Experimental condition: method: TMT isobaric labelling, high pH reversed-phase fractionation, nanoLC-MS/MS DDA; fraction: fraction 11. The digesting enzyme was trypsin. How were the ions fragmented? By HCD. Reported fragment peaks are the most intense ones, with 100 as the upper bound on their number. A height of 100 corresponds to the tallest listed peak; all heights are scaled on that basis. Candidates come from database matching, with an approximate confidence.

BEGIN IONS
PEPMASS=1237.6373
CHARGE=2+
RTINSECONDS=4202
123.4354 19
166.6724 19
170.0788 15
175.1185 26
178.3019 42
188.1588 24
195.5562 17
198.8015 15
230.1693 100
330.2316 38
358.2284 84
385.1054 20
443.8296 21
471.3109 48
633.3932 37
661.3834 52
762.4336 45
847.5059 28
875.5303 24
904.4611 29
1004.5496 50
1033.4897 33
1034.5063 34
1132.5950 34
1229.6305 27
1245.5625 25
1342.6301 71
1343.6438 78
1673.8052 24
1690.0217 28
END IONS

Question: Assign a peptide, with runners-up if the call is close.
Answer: (tmt)-QIW(kyn)TLEQPPDEAGSAAVC(cam)LR
Match probability: 0.90
Next best: none

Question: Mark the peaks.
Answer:
  175.1185 y1
  230.1693 intact tag
  330.2316 a1
  358.2284 b1
  471.3109 b2
  633.3932 a3
  661.3834 b3
  762.4336 b4
  875.5303 b5
  904.4611 y9
  1004.5496 b6
  1033.4897 y10
  1342.6301 y13
  1343.6438 y13 M+1

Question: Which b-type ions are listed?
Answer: b1, b2, b3, b4, b5 and b6.